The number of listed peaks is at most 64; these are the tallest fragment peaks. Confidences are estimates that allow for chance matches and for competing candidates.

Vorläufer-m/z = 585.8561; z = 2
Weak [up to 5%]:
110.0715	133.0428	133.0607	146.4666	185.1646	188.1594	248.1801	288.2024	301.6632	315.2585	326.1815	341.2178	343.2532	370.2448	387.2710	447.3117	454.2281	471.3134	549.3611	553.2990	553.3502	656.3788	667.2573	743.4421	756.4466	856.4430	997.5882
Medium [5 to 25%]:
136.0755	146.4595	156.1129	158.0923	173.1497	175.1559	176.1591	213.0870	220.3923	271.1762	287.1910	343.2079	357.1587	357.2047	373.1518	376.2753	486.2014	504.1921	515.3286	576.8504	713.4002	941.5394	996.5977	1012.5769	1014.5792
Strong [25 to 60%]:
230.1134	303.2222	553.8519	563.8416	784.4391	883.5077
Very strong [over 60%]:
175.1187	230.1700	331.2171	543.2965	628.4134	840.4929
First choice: [+229.1629]-TPDLGAVIR
Certainty: 0.99
Mods: a TMT 6/10/11-plex tag on the N-terminus
Molecular formula: C49[13C]4H92N13[15N]O15
Share of listed intensity explained: 65%
Protein's organism: Oceanidesulfovibrio marinus
Measured neutral mass: 1169.698 Da
Residues whose order the peaks leave open: none
Marked peaks: 158.09 y1-NH3; 175.12 y1; 213.09 internal-PD; 230.17 tag ion; 271.18 y2-NH3; 288.20 y2; 303.22 a1; 331.22 b1; 341.22 internal-LGAV; 370.24 y3-NH3; 387.27 y3; 454.23 internal-PDLGA; 515.33 y5; 543.30 b3; 553.30 internal-PDLGAV; 576.85 prec-H2O 2+; 628.41 y6; 656.38 b4; 713.40 b5; 743.44 y7; 756.45 a6; 784.44 b6; 840.49 y8; 883.51 b7; 996.60 b8

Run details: Taxon: Oceanidesulfovibrio marinus. Proteolysis: trypsin. Note that the data were acquired on Q Exactive Plus with HCD fragmentation.